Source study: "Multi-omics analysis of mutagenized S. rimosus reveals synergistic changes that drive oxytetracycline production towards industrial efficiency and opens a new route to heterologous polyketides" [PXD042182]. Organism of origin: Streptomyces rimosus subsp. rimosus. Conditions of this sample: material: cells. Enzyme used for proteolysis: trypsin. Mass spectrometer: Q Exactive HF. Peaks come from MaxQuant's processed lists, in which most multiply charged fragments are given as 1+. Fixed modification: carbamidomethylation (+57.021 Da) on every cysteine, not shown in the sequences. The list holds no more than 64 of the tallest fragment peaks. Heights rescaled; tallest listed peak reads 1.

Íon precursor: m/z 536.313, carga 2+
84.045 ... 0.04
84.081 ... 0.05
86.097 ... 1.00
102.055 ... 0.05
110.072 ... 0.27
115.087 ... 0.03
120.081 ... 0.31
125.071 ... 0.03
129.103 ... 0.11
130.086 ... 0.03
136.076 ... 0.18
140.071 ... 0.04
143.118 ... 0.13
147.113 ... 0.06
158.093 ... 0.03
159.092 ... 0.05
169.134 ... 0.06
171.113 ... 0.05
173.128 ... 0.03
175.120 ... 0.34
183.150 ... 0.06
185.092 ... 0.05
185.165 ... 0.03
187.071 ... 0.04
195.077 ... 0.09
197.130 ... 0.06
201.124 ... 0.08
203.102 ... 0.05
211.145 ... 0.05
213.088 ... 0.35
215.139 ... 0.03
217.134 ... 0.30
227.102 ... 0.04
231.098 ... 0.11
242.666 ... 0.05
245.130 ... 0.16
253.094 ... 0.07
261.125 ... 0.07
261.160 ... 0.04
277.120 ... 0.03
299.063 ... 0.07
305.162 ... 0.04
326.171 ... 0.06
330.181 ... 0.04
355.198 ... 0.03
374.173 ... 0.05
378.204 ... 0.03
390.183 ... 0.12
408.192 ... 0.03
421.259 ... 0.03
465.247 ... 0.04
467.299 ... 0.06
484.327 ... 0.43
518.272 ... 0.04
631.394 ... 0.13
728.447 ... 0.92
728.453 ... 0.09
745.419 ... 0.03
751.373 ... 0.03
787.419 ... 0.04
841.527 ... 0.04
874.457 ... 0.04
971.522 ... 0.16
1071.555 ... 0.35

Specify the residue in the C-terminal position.
Arginine, written R.

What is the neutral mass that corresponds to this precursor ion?
1070.611 Da, i.e. (m/z − 1.00728) × 2.

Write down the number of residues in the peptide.
The peptide is 9 residues long.

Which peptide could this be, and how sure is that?
1) ETLPFPLVR (99%)

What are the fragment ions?
Imm-L/I 86.097
y(6) 728.447
y(4) 484.327
b(2)-H2O 213.088
y(1) 175.120
Imm-F 120.081
int. PF-CO 217.134
int. PF 245.130
y(5) 631.394
b(2) 231.098
b(3)-H2O 326.171
y(4)-NH3 467.299
int. LP-CO 183.150
int. TL-H2O 197.130
int. LP 211.145
a(2) 203.102
y(4)++ 242.666
a(1) 102.055
Imm-E-H2O 84.045
y(7) 841.527
y(1)-NH3 158.093
int. TL 215.139

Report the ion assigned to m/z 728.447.
m/z: 728.447 | Ion: y(6) | Description: the last 6 residues (PFPLVR), charge 1+

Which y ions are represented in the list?
y1, y4, y5, y6 and y7.